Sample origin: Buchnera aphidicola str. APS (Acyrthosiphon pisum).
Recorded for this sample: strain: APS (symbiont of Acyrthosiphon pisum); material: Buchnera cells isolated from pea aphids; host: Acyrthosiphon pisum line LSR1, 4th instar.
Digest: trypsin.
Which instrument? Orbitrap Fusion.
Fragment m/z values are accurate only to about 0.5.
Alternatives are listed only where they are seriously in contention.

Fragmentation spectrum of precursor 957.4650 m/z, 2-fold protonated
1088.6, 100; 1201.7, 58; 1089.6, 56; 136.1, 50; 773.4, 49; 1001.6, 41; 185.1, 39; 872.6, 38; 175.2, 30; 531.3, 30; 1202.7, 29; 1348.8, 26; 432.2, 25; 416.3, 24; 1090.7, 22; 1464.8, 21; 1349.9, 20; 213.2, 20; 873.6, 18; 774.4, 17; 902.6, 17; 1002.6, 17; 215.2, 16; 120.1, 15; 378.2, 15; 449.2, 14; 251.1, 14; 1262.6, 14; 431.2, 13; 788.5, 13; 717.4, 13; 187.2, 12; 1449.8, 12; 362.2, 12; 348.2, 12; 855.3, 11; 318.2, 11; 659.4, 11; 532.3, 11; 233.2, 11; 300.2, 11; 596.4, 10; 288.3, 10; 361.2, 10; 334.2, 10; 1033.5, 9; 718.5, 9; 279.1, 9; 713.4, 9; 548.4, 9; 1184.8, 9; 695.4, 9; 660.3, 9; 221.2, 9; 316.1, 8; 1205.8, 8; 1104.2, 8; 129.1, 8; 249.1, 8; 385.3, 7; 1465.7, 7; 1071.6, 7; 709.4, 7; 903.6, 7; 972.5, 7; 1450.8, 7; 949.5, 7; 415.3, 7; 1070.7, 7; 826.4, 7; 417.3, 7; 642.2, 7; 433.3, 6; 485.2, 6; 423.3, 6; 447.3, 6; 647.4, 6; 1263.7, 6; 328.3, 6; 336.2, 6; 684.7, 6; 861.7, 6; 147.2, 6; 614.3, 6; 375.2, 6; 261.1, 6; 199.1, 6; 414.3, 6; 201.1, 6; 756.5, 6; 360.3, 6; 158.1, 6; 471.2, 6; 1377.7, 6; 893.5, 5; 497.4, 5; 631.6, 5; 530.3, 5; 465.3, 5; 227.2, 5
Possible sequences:
- VDYSTFLSEVNQDQIR (99%)
Molecular formula: C83H128N22O30 | Theoretical neutral mass: 1912.9167 Da | Error: -0.6 ppm | Protein: ATP-dependent zinc metalloprotease FtsH (ftsH, P57462) | Location: 32-47 | Precursor neutral mass: 1912.915 Da
Matched peaks: 120.1 (F immonium); 136.1 (Y immonium); 158.1 (y1-NH3); 175.2 (y1); 187.2 (a2); 215.2 (b2); 288.3 (y2); 360.3 (b3-H2O); 361.2 (b3-NH3); 378.2 (b3); 416.3 (y3); 417.3 (y3 isotope); 447.3 (b4-H2O); 465.3 (b4); 531.3 (y4); 532.3 (y4 isotope); 548.4 (b5-H2O); 659.4 (y5); 695.4 (b6-H2O); 713.4 (b6); 756.5 (y6-NH3); 773.4 (y6); 774.4 (y6 isotope); 826.4 (b7); 872.6 (y7); 873.6 (y7 isotope); 1001.6 (y8); 1002.6 (y8 isotope); 1070.7 (y9-H2O); 1071.6 (y9-NH3); 1088.6 (y9); 1089.6 (y9 isotope); 1201.7 (y10); 1202.7 (y10 isotope); 1348.8 (y11); 1349.9 (y11 isotope); 1449.8 (y12); 1450.8 (y12 isotope)